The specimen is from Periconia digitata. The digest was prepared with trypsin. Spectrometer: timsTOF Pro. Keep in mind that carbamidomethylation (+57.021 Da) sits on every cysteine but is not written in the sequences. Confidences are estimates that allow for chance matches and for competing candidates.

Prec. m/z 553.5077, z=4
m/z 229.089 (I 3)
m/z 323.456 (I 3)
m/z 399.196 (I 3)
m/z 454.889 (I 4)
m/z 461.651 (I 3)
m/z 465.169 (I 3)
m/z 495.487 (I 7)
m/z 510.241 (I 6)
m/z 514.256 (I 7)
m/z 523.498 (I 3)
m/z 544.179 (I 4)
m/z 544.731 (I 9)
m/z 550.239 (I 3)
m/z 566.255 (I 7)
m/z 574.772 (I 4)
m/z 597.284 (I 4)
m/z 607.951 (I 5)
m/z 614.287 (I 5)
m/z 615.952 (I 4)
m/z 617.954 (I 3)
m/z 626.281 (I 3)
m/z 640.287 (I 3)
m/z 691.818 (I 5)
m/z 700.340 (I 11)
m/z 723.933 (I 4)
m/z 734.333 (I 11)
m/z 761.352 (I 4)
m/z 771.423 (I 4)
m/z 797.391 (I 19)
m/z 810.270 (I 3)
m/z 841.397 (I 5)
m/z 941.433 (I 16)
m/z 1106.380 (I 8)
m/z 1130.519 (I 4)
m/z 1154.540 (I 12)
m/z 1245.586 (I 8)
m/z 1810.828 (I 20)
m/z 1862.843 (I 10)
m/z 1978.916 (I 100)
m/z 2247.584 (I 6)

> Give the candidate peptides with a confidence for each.
MTPAEEGLHPTSYPWEHTK - 99%

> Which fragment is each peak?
[(1978.916, "y17"), (1810.828, "y15"), (797.391, "y6"), (941.433, "y16++"), (700.340, "y5"), (1245.586, "y10"), (495.487, "y17++++"), (514.256, "y4"), (566.255, "y9-NH3++"), (614.287, "y10-H2O++"), (841.397, "y14++"), (691.818, "y11++"), (597.284, "int PAEEGL"), (1130.519, "y9-H2O"), (574.772, "y9++"), (626.281, "b12++"), (550.239, "int PWEH"), (399.196, "y6++")]